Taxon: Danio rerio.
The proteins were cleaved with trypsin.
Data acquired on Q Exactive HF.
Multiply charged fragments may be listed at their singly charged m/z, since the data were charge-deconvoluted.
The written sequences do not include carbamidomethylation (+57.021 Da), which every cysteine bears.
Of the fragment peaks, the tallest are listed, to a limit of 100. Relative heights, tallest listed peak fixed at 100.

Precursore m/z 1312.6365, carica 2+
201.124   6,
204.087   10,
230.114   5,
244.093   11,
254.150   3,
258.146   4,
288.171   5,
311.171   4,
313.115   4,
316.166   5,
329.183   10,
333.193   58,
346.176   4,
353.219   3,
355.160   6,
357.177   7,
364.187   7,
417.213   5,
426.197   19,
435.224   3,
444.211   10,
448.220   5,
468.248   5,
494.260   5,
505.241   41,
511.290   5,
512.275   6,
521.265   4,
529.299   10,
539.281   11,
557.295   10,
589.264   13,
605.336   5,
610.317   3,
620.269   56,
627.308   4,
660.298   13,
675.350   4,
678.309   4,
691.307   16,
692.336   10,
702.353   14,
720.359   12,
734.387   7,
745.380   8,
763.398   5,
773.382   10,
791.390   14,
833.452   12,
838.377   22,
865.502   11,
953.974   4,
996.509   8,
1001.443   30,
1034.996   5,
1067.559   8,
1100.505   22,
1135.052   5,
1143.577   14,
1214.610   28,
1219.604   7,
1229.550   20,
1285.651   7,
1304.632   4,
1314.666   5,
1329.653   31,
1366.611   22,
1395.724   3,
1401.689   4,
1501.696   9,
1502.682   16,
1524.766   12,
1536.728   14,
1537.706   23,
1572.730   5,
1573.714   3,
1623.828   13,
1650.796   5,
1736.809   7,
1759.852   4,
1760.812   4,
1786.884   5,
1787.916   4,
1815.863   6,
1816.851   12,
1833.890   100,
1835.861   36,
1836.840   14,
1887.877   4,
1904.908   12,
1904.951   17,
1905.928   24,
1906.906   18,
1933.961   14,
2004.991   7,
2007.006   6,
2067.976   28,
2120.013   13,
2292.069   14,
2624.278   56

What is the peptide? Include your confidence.
ADGLSLYAPSLGLHEVYFAN(deam)GDWK (99%)

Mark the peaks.
y16 1833.890, y2 333.193, y5 620.269, precursor 2624.278, y4 505.241, y8 1001.443, y18 2067.976, y9 1100.505, y7 838.377, y11 1366.611, y10 1229.550, b5-H2O 426.197, y6 691.307, b22 2292.069, b8 791.390, b7-H2O 702.353, y13 1536.728, b18 1933.961, b16 1623.828, b20 2120.013, b7 720.359, y17 1904.908, b15 1524.766, y16-NH3 1816.851, b3 244.093, b6-H2O 539.281, b5 444.211, b8-H2O 773.382, b6 557.295, a6 529.299, a4 329.183, internal-SLY 364.187, b4 357.177, y15 1736.809, b19 2004.991, y22++ 1219.604, internal-LS 201.124, y16-H2O 1815.863, y3 448.220, a8 763.398, b17 1786.884, internal-PSLGLH 605.336, y2-NH3 316.166, internal-SLY-H2O 346.176, y17-NH3 1887.877, internal-GLS 258.146, b14 1395.724, internal-SLYA 435.224

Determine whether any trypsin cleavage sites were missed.
The peptide contains none.

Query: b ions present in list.
b3, b4, b5, b6, b7, b8, b14, b15, b16, b17, b18, b19, b20 and b22.

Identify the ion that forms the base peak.
The ion at m/z 1833.890 is y16, corresponding to the last 16 residues (PSLGLHEVYFANGDWK), charge 1+.